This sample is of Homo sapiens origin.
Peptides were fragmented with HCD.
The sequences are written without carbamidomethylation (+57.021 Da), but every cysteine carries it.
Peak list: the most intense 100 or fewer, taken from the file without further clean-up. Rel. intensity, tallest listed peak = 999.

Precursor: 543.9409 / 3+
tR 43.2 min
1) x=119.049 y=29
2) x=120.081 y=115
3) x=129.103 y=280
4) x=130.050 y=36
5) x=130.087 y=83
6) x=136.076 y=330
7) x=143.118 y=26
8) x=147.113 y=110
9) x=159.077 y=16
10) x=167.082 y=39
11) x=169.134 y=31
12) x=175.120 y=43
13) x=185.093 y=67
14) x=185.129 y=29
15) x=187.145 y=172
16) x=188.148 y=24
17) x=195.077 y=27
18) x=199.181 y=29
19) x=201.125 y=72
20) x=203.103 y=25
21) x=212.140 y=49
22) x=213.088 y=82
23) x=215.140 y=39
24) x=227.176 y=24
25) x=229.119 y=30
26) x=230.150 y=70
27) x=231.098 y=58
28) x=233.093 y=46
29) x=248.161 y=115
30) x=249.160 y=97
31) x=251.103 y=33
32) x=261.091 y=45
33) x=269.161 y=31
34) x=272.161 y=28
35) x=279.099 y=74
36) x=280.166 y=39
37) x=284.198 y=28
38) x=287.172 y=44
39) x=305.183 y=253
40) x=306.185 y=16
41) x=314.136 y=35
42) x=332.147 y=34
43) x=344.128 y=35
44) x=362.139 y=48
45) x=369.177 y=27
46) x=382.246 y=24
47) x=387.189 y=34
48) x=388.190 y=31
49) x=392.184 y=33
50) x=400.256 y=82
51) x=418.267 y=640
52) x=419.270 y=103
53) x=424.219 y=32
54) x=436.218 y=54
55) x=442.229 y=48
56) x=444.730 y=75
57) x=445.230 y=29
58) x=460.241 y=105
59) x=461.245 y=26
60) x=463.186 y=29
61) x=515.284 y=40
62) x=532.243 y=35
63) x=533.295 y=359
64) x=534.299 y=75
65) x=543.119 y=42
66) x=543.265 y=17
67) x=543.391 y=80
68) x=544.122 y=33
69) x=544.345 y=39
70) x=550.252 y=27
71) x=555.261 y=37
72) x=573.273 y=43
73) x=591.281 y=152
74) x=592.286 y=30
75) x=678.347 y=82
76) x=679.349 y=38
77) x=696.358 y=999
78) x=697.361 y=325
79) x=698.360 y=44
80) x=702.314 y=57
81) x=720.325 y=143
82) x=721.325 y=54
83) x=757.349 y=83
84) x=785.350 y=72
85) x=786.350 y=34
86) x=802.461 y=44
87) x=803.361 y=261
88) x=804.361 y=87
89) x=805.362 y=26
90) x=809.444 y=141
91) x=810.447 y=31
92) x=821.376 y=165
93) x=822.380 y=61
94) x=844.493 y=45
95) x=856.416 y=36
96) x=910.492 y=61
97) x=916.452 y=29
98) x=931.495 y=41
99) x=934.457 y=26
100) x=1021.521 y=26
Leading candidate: KTTEMETIYDLGTK 99%
Modified residues: none; Chemical formula: C70H116N16O26S; Monoisotopic mass: 1628.7967 Da; Intensity explained: 81%; Taxon: Homo sapiens; Precursor neutral mass: 1628.801 Da
Interpreted peaks:
ion	m/z
y1-H2O	129.103
y1-NH3	130.087
Y immonium	136.076
y1	147.113
GT internal	159.077
TT-H2O internal	185.093
TI-CO internal	187.145
TI-CO internal M+1	188.148
y4-NH3 2+	201.125
TT internal	203.103
b2-H2O	212.140
TE-H2O internal	213.088
TI internal	215.140
DL internal	229.119
b2	230.150
TE internal	231.098
y2	248.161
YD-CO internal	251.103
EM internal	261.091
LGT internal	272.161
YD internal	279.099
y3-H2O	287.172
y3	305.183
y3 M+1	306.185
TTE-H2O internal	314.136
TTE internal	332.147
TEM-H2O internal	344.128
TEM internal	362.139
DLGT internal	387.189
IYD internal	392.184
y4-H2O	400.256
y4	418.267
y4 M+1	419.270
b4-H2O	442.229
b4	460.241
b4 M+1	461.245
TTEM internal	463.186
y5-H2O	515.284
y5	533.295
y5 M+1	534.299
b5-H2O	573.273
b5	591.281
b5 M+1	592.286
y6-H2O	678.347
y6-H2O M+1	679.349
y6	696.358
y6 M+1	697.361
y6 M+2	698.360
b6-H2O	702.314
b6	720.325
b6 M+1	721.325
b7-H2O	803.361
b7-H2O M+1	804.361
b7-H2O M+2	805.362
y7	809.444
y7 M+1	810.447
b7	821.376
b7 M+1	822.380
y8	910.492
b8-H2O	916.452
b8	934.457
y9-H2O	1021.521